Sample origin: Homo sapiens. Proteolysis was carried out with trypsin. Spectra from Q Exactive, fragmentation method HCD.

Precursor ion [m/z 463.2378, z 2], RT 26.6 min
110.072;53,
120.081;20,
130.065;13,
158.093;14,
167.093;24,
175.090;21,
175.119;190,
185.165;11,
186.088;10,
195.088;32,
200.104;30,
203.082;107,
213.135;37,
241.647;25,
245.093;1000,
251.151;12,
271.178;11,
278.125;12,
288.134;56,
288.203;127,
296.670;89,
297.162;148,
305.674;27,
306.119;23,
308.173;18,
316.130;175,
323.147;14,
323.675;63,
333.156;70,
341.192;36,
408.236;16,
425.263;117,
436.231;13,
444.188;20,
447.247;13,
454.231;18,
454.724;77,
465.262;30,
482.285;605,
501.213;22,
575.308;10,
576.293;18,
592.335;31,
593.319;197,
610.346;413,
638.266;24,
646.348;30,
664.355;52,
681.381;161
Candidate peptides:
* FD(-h2o)AQGHLR (85%)
Mods: dehydration on D2
Formula: C41H60N14O11
Calculated mass: 924.4566 Da
Intensity explained: 87%
Backbone bonds with an ion: 6 of 7
Protein match: Phosphoenolpyruvate carboxykinase, cytosolic [GTP] (PCK1, P35558)
Protein positions: 317-324
Observed mass: 924.461 Da
What each peak is: imm. H (110.072), imm. F (120.081), y1-NH3 (158.093), internal GH-CO (167.093), y1 (175.119), internal QG (186.088), internal GH (195.088), internal AQ (200.104), y4²⁺ (241.647), b2 (245.093), internal HL (251.151), y2-NH3 (271.178), a3 (288.134), y2 (288.203), y5-NH3²⁺ (297.162), y5²⁺ (305.674), internal GHL (308.173), b3 (316.130), internal QGH (323.147), y6²⁺ (341.192), y3-NH3 (408.236), y3 (425.263), internal QGHL (436.231), b4 (444.188), parent-H2O²⁺ (454.231), parent-NH3²⁺ (454.724), y4-NH3 (465.262), y4 (482.285), b5 (501.213), y5-NH3 (593.319), y5 (610.346), b6 (638.266), y6-NH3 (664.355), y6 (681.381)